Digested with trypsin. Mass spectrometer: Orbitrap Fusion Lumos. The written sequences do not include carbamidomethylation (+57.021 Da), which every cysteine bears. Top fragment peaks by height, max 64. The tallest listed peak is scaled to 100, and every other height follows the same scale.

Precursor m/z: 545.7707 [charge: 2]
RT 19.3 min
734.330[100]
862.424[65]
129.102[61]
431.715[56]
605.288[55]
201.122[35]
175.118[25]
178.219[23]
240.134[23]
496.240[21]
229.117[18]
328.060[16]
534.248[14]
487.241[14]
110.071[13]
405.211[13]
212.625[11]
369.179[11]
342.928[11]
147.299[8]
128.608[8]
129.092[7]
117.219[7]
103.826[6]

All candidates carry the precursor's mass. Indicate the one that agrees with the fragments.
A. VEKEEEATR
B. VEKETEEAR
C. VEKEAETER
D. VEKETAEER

Choice C, VEKEAETER. b and y ion matches: 7 for A, 7 for B, 9 for C and 7 for D.

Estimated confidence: 0.99
Matched peaks: 175.118 y1, 201.122 a2, 229.117 b2, 405.211 y3, 431.715 y7^2+, 496.240 y8^2+, 534.248 y4, 605.288 y5, 734.330 y6, 862.424 y7